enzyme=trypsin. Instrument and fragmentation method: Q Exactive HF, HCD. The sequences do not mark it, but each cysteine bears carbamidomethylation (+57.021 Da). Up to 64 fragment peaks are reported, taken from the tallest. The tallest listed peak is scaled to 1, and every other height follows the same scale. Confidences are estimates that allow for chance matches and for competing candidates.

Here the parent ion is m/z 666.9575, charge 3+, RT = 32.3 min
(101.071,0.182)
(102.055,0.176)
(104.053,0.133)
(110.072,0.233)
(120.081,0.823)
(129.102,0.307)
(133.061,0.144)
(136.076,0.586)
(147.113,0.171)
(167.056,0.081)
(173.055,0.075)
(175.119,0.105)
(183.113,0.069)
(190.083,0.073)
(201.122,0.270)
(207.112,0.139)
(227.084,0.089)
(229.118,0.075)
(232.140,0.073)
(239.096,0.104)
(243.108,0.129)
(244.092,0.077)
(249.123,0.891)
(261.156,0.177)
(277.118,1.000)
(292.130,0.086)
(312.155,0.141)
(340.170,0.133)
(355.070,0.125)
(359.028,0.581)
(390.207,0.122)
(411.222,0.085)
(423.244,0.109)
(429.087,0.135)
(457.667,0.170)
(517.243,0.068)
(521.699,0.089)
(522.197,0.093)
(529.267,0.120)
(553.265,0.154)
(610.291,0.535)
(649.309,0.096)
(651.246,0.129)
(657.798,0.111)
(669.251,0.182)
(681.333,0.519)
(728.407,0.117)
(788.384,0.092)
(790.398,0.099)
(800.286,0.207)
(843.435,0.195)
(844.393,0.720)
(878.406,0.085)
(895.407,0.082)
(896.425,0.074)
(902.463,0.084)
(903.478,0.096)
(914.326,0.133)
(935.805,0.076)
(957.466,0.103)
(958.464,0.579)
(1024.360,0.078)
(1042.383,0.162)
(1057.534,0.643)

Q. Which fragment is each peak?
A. y1+ +R (175.119), y2+ +G (232.140), y4+ +AS (390.207), y5+ +Y (553.265), y6+ +G (610.291), y7+ +A (681.333), y8+ +Y (844.393), y9+ +I (957.466), b6+ (669.251), b7+ +M (800.286), b8+ +N (914.326), b8++ (457.667), b9+ +Q (1042.383), b9++ (521.699), a1+ (102.055), int YAG (292.130), immonium Q (101.071), immonium M (104.053), immonium H (110.072), immonium Y (136.076), b9++ 13C (522.197)

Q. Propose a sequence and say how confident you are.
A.
* EDHADTMNQIYAGYASGR (high, 99%)

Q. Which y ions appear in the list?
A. y1, y2, y4, y5, y6, y7, y8 and y9.

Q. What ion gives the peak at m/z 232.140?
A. At m/z 232.140: y2+, corresponding to the last 2 residues (GR), charge 1+.

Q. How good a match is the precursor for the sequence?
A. With a calculated m/z of 666.9585, the error comes to -1.5 ppm.